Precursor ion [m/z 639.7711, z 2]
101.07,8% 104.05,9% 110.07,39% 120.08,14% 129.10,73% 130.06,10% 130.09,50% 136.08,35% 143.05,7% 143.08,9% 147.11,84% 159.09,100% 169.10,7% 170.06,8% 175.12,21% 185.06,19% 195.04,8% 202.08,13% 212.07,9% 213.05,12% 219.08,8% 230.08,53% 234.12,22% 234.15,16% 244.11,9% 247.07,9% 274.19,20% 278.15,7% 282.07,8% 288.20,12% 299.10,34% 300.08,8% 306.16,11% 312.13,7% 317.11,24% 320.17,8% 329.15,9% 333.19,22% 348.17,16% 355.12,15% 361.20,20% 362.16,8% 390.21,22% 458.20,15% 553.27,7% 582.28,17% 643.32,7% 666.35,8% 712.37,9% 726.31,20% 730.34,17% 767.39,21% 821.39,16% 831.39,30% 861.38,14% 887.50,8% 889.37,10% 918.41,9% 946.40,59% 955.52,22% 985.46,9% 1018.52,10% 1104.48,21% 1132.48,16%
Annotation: M immonium (104.05), y_1-H2O (129.10), y_1-NH3 (130.09), Y immonium (136.08), y_1 (147.11), a_2 (202.08), b_2-H2O (212.07), b_2-NH3 (213.05), b_2 (230.08), y_2 (234.15), b_3-H2O (299.10), b_3 (317.11), y_5 (643.32), y_6-CH4SO (666.35), y_6 (730.34), y_7-CH4SO (767.39), y_7 (831.39), y_9-CH4SO (985.46)
Best candidate: DNSMTSYM[+15.9949]VSK (0.99)
Formula: C51H83N13O21S2 | Theoretical neutral mass: 1277.5268 Da | Matched intensity: 40% | Bonds covered: 7 of 10 | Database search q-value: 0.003 | Observed mass: 1277.528 Da

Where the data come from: The origin of the sample is Prorocentrum donghaiense. Sample details: material: cells (field phytoplankton); setting: coastal sea, dinoflagellate bloom area; extract: tryptic peptides, high-pH reversed-phase fraction. The peptides result from digestion with trypsin. The fragmentation method was HCD, and the measurements were made on Q Exactive HF.